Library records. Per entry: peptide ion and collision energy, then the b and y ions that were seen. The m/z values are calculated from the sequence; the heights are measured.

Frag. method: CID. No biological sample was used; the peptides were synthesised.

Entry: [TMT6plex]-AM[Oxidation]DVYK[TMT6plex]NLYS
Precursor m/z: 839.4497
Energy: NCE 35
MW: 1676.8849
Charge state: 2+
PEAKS
  301.207|7 b1
  563.270|33 b3
  591.833|7 b6^2
  648.855|30 b7^2
  662.338|7 b4
  705.397|70 b8^2
  786.928|100 b9^2
  853.498|11 y5
  1016.561|15 y6
  1115.630|67 y7
  1230.657|7 y8
  1377.692|4 y9

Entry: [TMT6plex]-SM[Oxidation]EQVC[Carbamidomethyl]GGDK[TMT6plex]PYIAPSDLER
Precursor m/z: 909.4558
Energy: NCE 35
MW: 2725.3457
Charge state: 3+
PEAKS
  417.246|15 y3
  716.357|8 y6
  759.430|100 y11^2
  783.886|15 b10^2
  787.394|8 y7
  845.454|4 y13^2
  873.965|12 y14^2
  953.980|4 y15^2
  970.487|12 b13^2
  1006.005|15 b14^2
  1155.561|23 b17^2
  1160.595|23 y10
  1209.508|27 b9
  1276.624|12 b19^2

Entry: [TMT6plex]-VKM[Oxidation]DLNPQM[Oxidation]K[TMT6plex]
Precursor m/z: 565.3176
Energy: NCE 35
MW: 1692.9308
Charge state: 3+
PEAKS
  326.189|1 y3^2
  360.202|2 b4^2
  374.715|100 y4^2
  376.276|8 y1
  416.744|13 b5^2
  431.736|22 y5^2
  457.334|2 b2
  473.765|25 b6^2
  488.278|3 y6^2
  522.292|6 b7^2
  523.311|13 y2
  545.792|3 y7^2
  586.321|7 b8^2
  604.369|1 b3
  619.310|1 y8^2
  651.370|5 y3
  659.838|7 b9^2
  719.396|2 b4
  748.422|33 y4
  832.480|8 b5
  862.465|6 y5
  946.523|33 b6

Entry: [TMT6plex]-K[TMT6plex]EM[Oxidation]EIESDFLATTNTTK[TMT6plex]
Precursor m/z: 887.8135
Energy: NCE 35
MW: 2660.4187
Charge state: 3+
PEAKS
  358.739|2 b2^2
  376.276|10 y1
  477.323|13 y2
  496.778|3 b4^2
  539.819|1 y8^2
  553.320|5 b5^2
  578.371|14 y3
  587.428|1 b1
  617.841|12 b6^2
  661.357|4 b7^2
  670.867|1 y10^2
  692.414|29 y4
  716.471|2 b2
  718.871|68 b8^2
  778.904|3 y12^2
  792.405|62 b9^2
  793.462|42 y5
  835.446|10 y13^2
  848.947|100 b10^2
  863.506|1 b3
  894.509|24 y6
  934.989|25 b12^2
  965.547|38 y7
  985.513|6 b13^2
  1042.535|14 b14^2
  1078.631|10 y8
  1093.059|11 b15^2
  1105.633|2 b5
  1143.582|5 b16^2
  1225.699|10 y9
  1234.675|2 b6
  1340.726|1 y10
  1427.758|2 y11
  1436.734|2 b8
  1583.803|1 b9
  1696.887|1 b10

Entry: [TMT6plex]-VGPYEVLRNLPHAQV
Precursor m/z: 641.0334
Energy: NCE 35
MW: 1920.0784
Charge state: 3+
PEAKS
  227.624|5 y4^2
  246.145|2 y2
  317.182|3 y3
  386.260|2 b2
  454.241|2 y4
  524.307|2 y9^2
  551.294|17 y5
  572.340|6 b8^2
  573.841|6 y10^2
  629.361|17 b9^2
  685.903|100 b10^2
  734.430|17 b11^2
  775.419|10 b5
  796.931|2 y14^2
  802.959|86 b12^2
  838.478|67 b13^2
  874.487|3 b6

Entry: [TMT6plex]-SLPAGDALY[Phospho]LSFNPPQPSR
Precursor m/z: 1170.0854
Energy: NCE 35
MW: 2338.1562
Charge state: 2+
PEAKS
  359.204|6 y3
  430.286|23 b2
  487.262|2 y4
  527.339|2 b3
  571.801|3 y10^2
  584.315|5 y5
  598.376|8 b4
  655.398|4 b5
  681.368|100 y6
  693.316|2 y11^2
  749.858|3 y12^2
  770.425|79 b6
  785.377|3 y13^2
  795.411|23 y7
  841.462|10 b7
  842.890|2 y14^2
  871.401|2 y15^2
  906.919|5 y16^2
  942.479|13 y8
  954.546|17 b8
  955.446|10 y17^2
  1011.988|8 y18^2
  1029.511|25 y9
  1142.595|36 y10
  1197.575|12 b9
  1310.660|16 b10
  1385.625|13 y11
  1397.692|2 b11
  1498.709|8 y12
  1544.760|4 b12
  1569.746|60 y13
  1658.803|69 b13
  1684.773|4 y14
  1741.795|8 y15
  1755.856|2 b14
  1812.832|9 y16
  1852.908|1 b15
  1909.884|32 y17
  1980.967|10 b16

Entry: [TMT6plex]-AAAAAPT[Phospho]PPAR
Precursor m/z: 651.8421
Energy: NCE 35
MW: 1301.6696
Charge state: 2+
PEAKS
  301.207|2 b1
  372.244|2 b2
  440.262|100 y4
  443.282|3 b3
  514.319|5 b4
  585.356|16 b5
  621.276|2 y5
  718.328|3 y6
  789.365|1 y7
  863.423|4 b7
  1002.477|1 y10

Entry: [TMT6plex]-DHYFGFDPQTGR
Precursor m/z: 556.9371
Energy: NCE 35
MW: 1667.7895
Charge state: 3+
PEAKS
  175.119|4 y1
  232.140|3 y2
  241.632|4 b2^2
  279.653|24 y5^2
  323.163|52 b3^2
  333.188|10 y3
  337.167|4 y6^2
  345.197|7 b1
  396.698|48 b4^2
  410.701|1 y7^2
  425.208|98 b5^2
  439.212|2 y8^2
  461.247|7 y4
  482.256|100 b2
  498.742|20 b6^2
  512.746|21 y9^2
  594.278|10 y10^2
  604.782|2 b8^2
  645.319|75 b3
  662.807|6 y11^2
  668.812|4 b9^2
  673.326|41 y6
  719.335|2 b10^2
  747.846|2 b11^2
  792.388|10 b4
  820.395|17 y7
  849.409|7 b5
  877.416|75 y8
  996.478|3 b6
  1024.485|17 y9
  1111.505|11 b7

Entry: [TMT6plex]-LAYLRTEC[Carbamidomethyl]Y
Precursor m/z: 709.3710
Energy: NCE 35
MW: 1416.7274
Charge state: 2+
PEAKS
  342.112|21 y2
  343.254|28 b1
  414.291|28 b2
  423.774|21 b5^2
  474.297|6 b6^2
  502.729|3 y7^2
  538.819|90 b7^2
  572.202|2 y4
  577.355|34 b3
  618.834|62 b8^2
  690.439|29 b4
  728.303|11 y5
  841.387|18 y6
  846.540|4 b5
  947.588|1 b6
  1004.451|37 y7
  1075.488|100 y8
  1076.630|29 b7